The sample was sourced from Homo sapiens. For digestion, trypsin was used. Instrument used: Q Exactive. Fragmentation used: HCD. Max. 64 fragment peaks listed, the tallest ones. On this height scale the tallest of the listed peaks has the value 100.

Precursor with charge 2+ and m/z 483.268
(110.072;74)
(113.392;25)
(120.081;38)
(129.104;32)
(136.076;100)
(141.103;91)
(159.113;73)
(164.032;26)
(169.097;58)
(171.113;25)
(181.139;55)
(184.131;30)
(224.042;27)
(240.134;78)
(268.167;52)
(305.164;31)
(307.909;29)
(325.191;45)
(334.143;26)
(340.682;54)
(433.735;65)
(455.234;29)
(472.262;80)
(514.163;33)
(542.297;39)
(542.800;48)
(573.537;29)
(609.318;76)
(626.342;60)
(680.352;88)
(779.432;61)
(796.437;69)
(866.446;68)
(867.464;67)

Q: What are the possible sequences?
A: VSVAHFGSR[Label:13C(6)]
Match confidence: 0.99

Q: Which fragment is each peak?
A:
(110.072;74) [imm. H]
(113.392;25) [n/a]
(120.081;38) [imm. F]
(129.104;32) [n/a]
(136.076;100) [n/a]
(141.103;91) [n/a]
(159.113;73) [a2]
(164.032;26) [n/a]
(169.097;58) [b2-H2O]
(171.113;25) [int. VA]
(181.139;55) [y1]
(184.131;30) [n/a]
(224.042;27) [n/a]
(240.134;78) [n/a]
(268.167;52) [y2]
(305.164;31) [y5++]
(307.909;29) [n/a]
(325.191;45) [y3]
(334.143;26) [n/a]
(340.682;54) [y6++]
(433.735;65) [y8++]
(455.234;29) [y4-NH3]
(472.262;80) [y4]
(514.163;33) [n/a]
(542.297;39) [n/a]
(542.800;48) [n/a]
(573.537;29) [n/a]
(609.318;76) [y5]
(626.342;60) [n/a]
(680.352;88) [y6]
(779.432;61) [y7]
(796.437;69) [n/a]
(866.446;68) [y8]
(867.464;67) [n/a]

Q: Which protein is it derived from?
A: LLGL scribble cell polarity complex component 2 (LLGL2, Q6P1M3), residues 846 to 854.

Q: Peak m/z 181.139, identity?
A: The signal at m/z 181.139 corresponds to y1, namely the last residue (R), charge 1+.